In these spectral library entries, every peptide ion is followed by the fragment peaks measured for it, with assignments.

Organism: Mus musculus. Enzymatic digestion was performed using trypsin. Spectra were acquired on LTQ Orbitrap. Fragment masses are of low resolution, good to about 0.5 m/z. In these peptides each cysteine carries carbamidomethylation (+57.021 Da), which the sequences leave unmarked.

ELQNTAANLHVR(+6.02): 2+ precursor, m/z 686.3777
280.35 0.04 [y2]
353.12 0.03 [b3-H2O]
417.33 0.12 [y3]
530.38 0.08 [y4]
541.58 0.03
554.99 0.05
556.23 0.07
556.85 0.08
565.22 0.05
568.21 0.07 [b5-H2O]
569.23 0.03
572.24 0.05
577.48 0.04
595.23 0.09
596.22 0.04
604.75 0.05
609.18 0.03
611.50 0.03
613.27 0.08
613.88 0.08
614.60 0.07
621.37 0.06
622.09 0.05
637.32 0.06
638.16 0.07
639.52 0.05
640.50 0.06
641.60 0.09
643.09 0.03
644.28 0.08 [y5]
649.46 0.31
650.40 0.09
655.54 0.03
656.14 0.07
657.08 0.04
659.05 0.03
659.94 0.05
660.87 0.03
661.96 0.24
663.59 0.14
666.72 0.07
667.58 0.33
668.58 0.60
669.60 0.05
670.41 0.09
671.36 0.12
672.57 0.18
673.79 0.15
674.89 0.03
675.49 0.08
676.66 0.37
677.39 1.00 [p-H2O²⁺]
715.33 0.15 [y6]
728.14 0.04
785.74 0.04
786.45 0.16 [y7]
788.32 0.03
887.34 0.08 [y8]
891.79 0.03
937.51 0.06 [b9-H2O]
1001.52 0.14 [y9]
1092.35 0.05
1173.33 0.05
1191.46 0.04 [b11]
Certainty: very strong

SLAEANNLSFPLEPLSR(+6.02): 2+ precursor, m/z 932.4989
331.29 0.08
430.25 0.04
455.28 0.05
456.36 0.06
478.49 0.37 [y4]
568.39 0.05 [b6-H2O]
607.56 0.11 [y5]
683.54 0.05 [b7-NH3]
745.54 0.04
746.65 0.06
747.91 0.05
767.18 0.05
795.22 0.05
796.42 0.12 [b8-NH3]
810.56 0.04
812.70 0.04
813.56 0.10 [b8]
816.44 0.05
817.62 1.00 [y7]
819.72 0.06
830.29 0.06
832.50 0.04 [y15²⁺]
844.24 0.06
865.60 0.04
883.41 0.11 [b9-NH3]
885.31 0.05
900.47 0.09 [b9]
910.30 0.07
911.09 0.05
914.74 0.21
915.84 0.04
922.87 0.08
923.84 0.16 [p-H2O²⁺]
964.66 0.31 [y8]
966.40 0.07
973.42 0.05
979.71 0.07
1011.56 0.04
1012.55 0.10
1029.44 0.26 [b10-H2O]
1030.47 0.10 [b10-H2O iso1]
1047.37 0.36 [b10]
1050.87 0.05
1051.68 0.25 [y9]
1086.48 0.09
1094.63 0.08
1164.81 0.06 [y10]
1206.91 0.05
1207.72 0.06
1237.64 0.05
1257.53 0.08
1305.83 0.05
1336.67 0.05
1351.59 0.04
1362.76 0.04
1368.94 0.10 [b13-H2O]
1369.78 0.06
1379.56 0.12
1380.73 0.09
1381.74 0.04
1386.42 0.31
1433.75 0.36
1434.76 0.19
1464.01 0.05 [y13]
Certainty: very strong